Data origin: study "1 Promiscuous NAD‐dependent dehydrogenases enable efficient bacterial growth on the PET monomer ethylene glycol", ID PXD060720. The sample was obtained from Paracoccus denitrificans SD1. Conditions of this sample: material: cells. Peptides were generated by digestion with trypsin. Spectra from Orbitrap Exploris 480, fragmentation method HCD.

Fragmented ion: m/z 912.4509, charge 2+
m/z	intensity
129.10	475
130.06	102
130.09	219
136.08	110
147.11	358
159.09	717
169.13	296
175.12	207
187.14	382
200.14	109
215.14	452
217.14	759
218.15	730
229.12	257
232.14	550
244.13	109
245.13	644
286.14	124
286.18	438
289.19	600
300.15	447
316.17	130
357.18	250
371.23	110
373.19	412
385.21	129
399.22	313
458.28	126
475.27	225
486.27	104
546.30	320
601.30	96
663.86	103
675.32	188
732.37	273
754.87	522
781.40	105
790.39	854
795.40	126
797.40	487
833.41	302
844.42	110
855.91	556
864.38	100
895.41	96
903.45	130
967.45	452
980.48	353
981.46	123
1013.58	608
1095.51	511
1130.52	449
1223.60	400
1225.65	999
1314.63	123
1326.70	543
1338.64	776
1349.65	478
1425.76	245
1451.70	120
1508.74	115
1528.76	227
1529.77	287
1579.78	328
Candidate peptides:
1. IMAGIDKDFTGEAWAAK, 0.99
PTMs: none
Elemental formula: C82H126N20O25S
Calculated mass: 1822.8924 Da
Mass error: -2.8 ppm
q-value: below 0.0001
Observed mass: 1822.887 Da
Order not fixed by the main ion series: G11-E12
Peaks accounted for:
  790.39 y15++
  1338.64 y12+
  217.14 a2+
  218.15 y2+
  159.09 immonium W
  245.13 b2+
  289.19 y3+
  855.91 y16++
  754.87 y14++
  1095.51 y10+
  1349.65 b13+
  129.10 y1-H2O+
  373.19 b4+
  1223.60 y11+
  147.11 y1+
  980.48 y9+
  1579.78 y15+
  546.30 y5+
  833.41 y8+
  732.37 y7+
  357.18 internal AGID
  475.27 y4+
  130.09 y1-NH3+
  675.32 b13++
  903.45 prec-H2O++
  316.17 b3+
  458.28 a5+
  286.14 internal GID
  1508.74 y14+
  844.42 b8+
  200.14 y2-H2O+
  244.13 internal DK
  486.27 b5+
  601.30 b6+
Looks chimeric with: IDAVVTPDPAITQLQSR (2+), giving y1+ 175.12, b2+ 229.12, b3+ 300.15, b4+ 399.22, y9+ 1013.58, y11+ 1225.65, y12+ 1326.70, y13+ 1425.76